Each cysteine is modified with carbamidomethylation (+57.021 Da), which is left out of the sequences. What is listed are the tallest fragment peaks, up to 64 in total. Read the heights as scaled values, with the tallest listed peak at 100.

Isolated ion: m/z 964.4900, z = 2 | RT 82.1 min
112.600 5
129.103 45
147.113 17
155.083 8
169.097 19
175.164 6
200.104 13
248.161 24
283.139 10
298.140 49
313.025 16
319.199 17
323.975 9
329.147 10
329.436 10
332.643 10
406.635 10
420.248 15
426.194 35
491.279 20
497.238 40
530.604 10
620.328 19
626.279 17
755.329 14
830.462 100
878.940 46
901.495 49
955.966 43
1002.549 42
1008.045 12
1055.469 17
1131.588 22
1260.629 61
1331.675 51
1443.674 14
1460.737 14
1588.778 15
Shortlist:
* [Carbamyl]-KPAEQAEETAPIEATATK (99%)
PTMs: carbamylation on the N-terminus; Molecular formula: C81H134N22O32; Precursor error: +6.2 ppm; Matched intensity: 79%; Protein's organism: Homo sapiens; Observed mass: 1926.965 Da
Fragment matches: 147.113 is y1 +K, 248.161 is y2 +T, 319.199 is y3 +A, 420.248 is y4 +T, 491.279 is y5 +A, 620.328 is y6 +E, 830.462 is y8 +PI, 901.495 is y9 +A, 1002.549 is y10 +T, 1131.588 is y11 +E, 1260.629 is y12 +E, 1331.675 is y13 +A, 1588.778 is y15 +EQ, 878.940 is y17(2+) +PA, 129.103 is y1-H2O, 955.966 is precursor-NH3(2+), 169.097 is PA internal, 200.104 is QA internal, 298.140 is PAE internal, 329.147 is AEQ internal, 497.238 is PAEQA internal, 626.279 is PAEQAE internal

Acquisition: Species: Homo sapiens. Digestion protease: trypsin. Fragmentation mode: HCD.